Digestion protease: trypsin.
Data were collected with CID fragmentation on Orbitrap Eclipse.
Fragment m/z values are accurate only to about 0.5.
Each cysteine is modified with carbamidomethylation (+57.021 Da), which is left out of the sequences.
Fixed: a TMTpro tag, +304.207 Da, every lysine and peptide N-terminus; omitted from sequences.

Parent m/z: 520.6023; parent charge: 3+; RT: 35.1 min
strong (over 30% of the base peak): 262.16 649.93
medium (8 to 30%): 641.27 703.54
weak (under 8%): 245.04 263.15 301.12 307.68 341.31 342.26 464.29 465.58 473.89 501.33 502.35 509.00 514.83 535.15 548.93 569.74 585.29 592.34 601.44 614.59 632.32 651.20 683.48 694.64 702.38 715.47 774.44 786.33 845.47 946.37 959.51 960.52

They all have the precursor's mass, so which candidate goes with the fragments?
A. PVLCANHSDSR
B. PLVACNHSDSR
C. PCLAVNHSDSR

Candidate A. Count of matched b and y ions: 16 for A, 13 for B and 10 for C.

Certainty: 99%
Labelled peaks:
| m/z | ion |
|---|---|
| 262.16 | y2 |
| 464.29 | y4 |
| 473.89 | y8²⁺ |
| 501.33 | b2 |
| 502.35 | b2 isotope |
| 514.83 | prec-H2O³⁺ |
| 548.93 | b7²⁺ |
| 601.44 | y5 |
| 614.59 | b3 |
| 641.27 | b9-NH3²⁺ or b9-H2O²⁺ |
| 649.93 | b9²⁺ |
| 715.47 | y6 |
| 786.33 | y7 |
| 845.47 | b5 |
| 946.37 | y8 |
| 959.51 | b6 |
| 960.52 | b6 isotope |